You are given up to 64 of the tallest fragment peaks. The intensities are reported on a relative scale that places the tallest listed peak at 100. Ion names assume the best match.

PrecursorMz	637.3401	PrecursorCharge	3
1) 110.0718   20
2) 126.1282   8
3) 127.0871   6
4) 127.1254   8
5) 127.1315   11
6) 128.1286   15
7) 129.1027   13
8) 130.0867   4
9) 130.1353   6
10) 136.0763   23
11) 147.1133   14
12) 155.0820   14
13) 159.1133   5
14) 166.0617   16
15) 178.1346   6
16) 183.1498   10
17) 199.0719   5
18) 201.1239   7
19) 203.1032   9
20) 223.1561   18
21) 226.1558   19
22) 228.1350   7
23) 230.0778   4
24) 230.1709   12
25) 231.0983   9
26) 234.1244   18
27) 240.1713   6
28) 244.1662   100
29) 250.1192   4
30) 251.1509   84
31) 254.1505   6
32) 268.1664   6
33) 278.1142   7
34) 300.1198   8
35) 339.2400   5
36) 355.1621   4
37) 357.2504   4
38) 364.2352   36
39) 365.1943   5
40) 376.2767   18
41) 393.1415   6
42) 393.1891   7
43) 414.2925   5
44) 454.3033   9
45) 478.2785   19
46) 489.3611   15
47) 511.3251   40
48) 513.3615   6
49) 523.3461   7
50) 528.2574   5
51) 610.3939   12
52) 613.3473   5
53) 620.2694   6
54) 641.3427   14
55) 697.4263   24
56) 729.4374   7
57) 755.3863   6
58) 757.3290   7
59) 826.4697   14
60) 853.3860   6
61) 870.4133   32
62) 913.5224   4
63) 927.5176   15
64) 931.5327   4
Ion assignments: 147.11 = y1 +K | 244.17 = y2 +P | 357.25 = y3 +L | 454.30 = y4 +P | 511.33 = y5 +G | 610.39 = y6 +V | 697.43 = y7 +S | 826.47 = y8 +E | 927.52 = y9 +T | 251.15 = b2 +LH | 364.24 = b3 +I | 478.28 = b4 +N | 641.34 = b5 +Y | 755.39 = b6 +N | 870.41 = b7 +N[Deamidated] | 129.10 = y1-H2O | 130.09 = y1-NH3 | 226.16 = y2-H2O | 339.24 = y3-H2O | 853.39 = b7-NH3 | 223.16 = a2 | 613.35 = a5 | 127.09 = internal-GP-CO | 155.08 = internal-GP | 203.10 = internal-TE-CO | 228.14 = internal-IN | 230.08 = internal-NN[Deamidated] | 231.10 = internal-TE | 250.12 = internal-NY-CO | 254.15 = internal-VGP | 268.17 = internal-GPL | 278.11 = internal-NY | 365.19 = internal-HIN | 393.14 = internal-YNN[Deamidated] | 528.26 = internal-HINY | 110.07 = immonium H | 136.08 = immonium Y
First choice: LHINYNN[Deamidated]LTESVGPLPK, 90%; LHINYN[Deamidated]NLTESVGPLPK, 5%
Modified residues: deamidation on N7
Chemical formula: C86H136N22O27
Calculated monoisotopic mass: 1908.9945 Da
From protein: Lumican (Lum, P51885)
Location: 121-137
Species: Mus musculus
Measured neutral mass: 1908.998 Da
Residues whose order the peaks leave open: L1-H2

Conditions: Taxon: Mus musculus.